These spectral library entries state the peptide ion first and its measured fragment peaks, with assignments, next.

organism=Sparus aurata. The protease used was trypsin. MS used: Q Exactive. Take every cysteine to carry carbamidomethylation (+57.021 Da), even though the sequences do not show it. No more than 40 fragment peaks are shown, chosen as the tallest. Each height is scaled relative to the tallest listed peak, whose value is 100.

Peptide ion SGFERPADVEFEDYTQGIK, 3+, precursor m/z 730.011
1235.564 8 (b11)
1229.561 9 (y10)
1100.519 33 (y9)
1088.496 69 (b10)
1060.503 24 (a10)
974.493 9
959.454 35 (b9)
953.453 38 (y8)
947.417 15
935.438 9 (y8-H2O)
870.501 9
860.386 100 (b8)
856.393 17
824.411 55 (y7)
789.399 9
778.369 10
773.356 8
709.386 24 (y6)
577.270 14 (b5)
546.322 20 (y5)
466.233 10
445.275 10 (y4)
430.698 11 (b8++)
354.139 10
317.217 19 (y3)
283.103 12
282.180 12
277.117 18 (int. FE)
249.122 18 (int. FE-CO)
244.165 23
235.107 18
231.112 9
228.133 10
223.154 8
207.112 19
205.096 9 (int. GF)
201.122 13
187.144 8
187.107 8
175.118 10
How sure: near certain

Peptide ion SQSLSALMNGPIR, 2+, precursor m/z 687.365
1158.625 74 (y11)
1071.593 32 (y10)
988.520 36
970.460 18
958.510 100 (y9)
871.478 42 (y8)
808.433 14
800.440 44 (y7)
622.782 12
556.316 22 (y5)
442.275 24 (y4)
303.128 34 (b3)
292.128 22
285.118 55 (b3-H2O)
268.128 11
235.107 14
235.070 16
216.097 93 (b2)
215.138 56
207.112 34
201.122 26 (int. SL)
199.070 19 (b2-NH3)
198.086 12 (b2-H2O)
187.143 68
183.148 17
181.060 24
175.118 32 (y1)
173.128 21 (int. SL-CO)
171.112 13
159.112 12
147.112 34
143.117 15
136.075 43
130.086 18
129.102 53
120.080 49
110.071 22
105.066 58
102.055 12
101.071 25 (immonium Q)
How sure: near certain